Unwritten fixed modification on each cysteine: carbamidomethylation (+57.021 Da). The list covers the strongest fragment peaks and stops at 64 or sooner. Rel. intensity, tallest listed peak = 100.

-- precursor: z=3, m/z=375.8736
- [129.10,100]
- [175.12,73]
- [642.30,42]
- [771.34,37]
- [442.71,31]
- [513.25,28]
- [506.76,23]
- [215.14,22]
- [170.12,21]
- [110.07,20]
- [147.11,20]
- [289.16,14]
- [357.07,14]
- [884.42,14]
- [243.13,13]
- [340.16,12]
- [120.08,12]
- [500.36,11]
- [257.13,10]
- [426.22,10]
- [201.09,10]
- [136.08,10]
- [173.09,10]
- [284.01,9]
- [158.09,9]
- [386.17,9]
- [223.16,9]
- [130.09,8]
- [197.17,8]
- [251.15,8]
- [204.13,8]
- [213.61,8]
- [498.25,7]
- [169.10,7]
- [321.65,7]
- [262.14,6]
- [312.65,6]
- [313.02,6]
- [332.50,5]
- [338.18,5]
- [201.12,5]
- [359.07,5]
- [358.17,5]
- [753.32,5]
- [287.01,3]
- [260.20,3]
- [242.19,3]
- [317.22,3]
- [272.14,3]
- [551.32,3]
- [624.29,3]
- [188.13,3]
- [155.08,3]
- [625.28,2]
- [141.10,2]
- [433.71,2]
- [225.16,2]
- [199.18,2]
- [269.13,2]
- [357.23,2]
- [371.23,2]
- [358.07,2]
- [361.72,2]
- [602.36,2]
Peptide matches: {"LKLEESHNR": "very high"}
Chemical formula: C47H80N16O16 | Precursor mass error: +4.6 ppm | Share of listed intensity explained: 54% | From protein: Cell cycle and apoptosis regulator protein 2 (CCAR2, Q8N163) | Location: 838-846 | Organism: Homo sapiens | Order not fixed by the main ion series: none
Fragment matches:
immonium H	110.07
y1-NH3	158.09
y1	175.12
y3++	213.61
internal LE-CO	215.14
b2-NH3	225.16
b2	242.19
internal LE	243.13
y4++	257.13
y2-NH3	272.14
y2	289.16
y5-H2O++	312.65
y5++	321.65
y8+++	338.18
internal KLE	371.23
y6++	386.17
y3	426.22
y7-H2O++	433.71
y7++	442.71
y8-NH3++	498.25
y8++	506.76
y4	513.25
y5-H2O	624.29
y5	642.30
y6	771.34
y7	884.42

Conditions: Organism of origin: Homo sapiens. Peptides were fragmented with HCD.